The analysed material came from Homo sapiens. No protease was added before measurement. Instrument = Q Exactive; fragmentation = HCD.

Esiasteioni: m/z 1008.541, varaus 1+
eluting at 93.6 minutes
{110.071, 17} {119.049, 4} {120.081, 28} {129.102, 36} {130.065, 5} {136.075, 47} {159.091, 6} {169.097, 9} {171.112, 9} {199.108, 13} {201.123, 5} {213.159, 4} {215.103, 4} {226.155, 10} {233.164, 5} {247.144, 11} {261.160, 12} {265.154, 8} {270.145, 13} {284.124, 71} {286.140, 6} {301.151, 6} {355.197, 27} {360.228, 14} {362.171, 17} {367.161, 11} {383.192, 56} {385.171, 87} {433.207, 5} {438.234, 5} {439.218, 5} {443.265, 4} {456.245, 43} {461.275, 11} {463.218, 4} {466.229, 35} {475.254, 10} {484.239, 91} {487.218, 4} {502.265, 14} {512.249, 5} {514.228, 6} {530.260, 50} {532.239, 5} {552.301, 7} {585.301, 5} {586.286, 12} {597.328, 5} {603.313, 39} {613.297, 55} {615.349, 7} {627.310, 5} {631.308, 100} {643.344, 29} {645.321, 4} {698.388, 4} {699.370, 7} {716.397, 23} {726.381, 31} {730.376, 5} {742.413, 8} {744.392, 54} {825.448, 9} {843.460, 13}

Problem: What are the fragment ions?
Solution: 265.15 y2 | 199.11 b2 | 270.15 b3 | 385.17 b4 | 484.24 b5 | 631.31 b6 | 744.39 b7 | 843.46 b8 | 247.14 y2-H2O | 360.23 y3-H2O | 367.16 b4-H2O | 466.23 b5-H2O | 613.30 b6-H2O | 726.38 b7-H2O | 825.45 b8-H2O | 171.11 a2 | 456.25 a5 | 603.31 a6 | 716.40 a7 | 169.10 int(PA) | 213.16 int(IV) | 215.10 int(DV) | 233.16 int(FI-CO) | 261.16 int(FI) | 284.12 int(PAD) | 286.14 int(ADV) | 362.17 int(DVF) | 383.19 int(PADV) | 433.21 int(ADVF) | 475.25 int(DVFI) | 530.26 int(PADVF) | 643.34 int(PADVFI) | 120.08 immonium F

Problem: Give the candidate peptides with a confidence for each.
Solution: TPADVFIVF (almost certain, 99%)

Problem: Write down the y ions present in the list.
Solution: y2.

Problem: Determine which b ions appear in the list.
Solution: b2, b3, b4, b5, b6, b7 and b8.